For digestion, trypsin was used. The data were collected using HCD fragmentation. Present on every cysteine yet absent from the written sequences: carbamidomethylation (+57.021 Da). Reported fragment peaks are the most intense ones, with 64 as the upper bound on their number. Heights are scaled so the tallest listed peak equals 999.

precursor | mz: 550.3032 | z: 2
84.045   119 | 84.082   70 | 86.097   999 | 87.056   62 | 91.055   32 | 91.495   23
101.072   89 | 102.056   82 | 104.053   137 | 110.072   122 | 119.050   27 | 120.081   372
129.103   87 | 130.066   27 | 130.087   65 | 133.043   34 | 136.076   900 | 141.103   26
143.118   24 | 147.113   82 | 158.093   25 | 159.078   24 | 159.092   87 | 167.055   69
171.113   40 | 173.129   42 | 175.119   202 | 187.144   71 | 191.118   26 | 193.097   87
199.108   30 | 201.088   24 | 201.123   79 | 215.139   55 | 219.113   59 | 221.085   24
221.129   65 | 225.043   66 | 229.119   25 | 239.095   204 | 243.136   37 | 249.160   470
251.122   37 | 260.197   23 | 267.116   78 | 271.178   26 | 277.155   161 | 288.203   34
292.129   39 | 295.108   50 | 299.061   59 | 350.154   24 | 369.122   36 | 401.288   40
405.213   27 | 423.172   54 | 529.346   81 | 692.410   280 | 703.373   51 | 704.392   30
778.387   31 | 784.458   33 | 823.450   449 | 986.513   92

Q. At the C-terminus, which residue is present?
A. It is arginine (R).

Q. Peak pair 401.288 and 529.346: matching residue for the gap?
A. Taking the difference yields 128.058, in agreement with glutamine (Q), residue mass 128.059.

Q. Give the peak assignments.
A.
175.119  y1
288.203  y2
401.288  y3
529.346  y4
692.410  y5
823.450  y6
986.513  y7
277.155  b2
158.093  y1-NH3
271.178  y2-NH3
249.160  a2
292.129  YQ internal
405.213  YQL internal
423.172  MYQ internal
84.045  imm Q-NH3
86.097  imm L/I
101.072  imm Q
104.053  imm M
136.076  imm Y

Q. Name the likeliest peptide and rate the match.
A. LYMYQLLR (prob. 99%)

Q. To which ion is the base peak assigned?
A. m/z 86.097 = imm L/I; the immonium ion of leucine or isoleucine.

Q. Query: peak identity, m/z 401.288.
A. m/z 401.288 is due to y3, that is, the last 3 residues (LLR), charge 1+.

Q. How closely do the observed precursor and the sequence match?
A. Using the theoretical m/z of 550.3021, one obtains an error of +2.1 ppm.

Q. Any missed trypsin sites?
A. Missed sites: 0.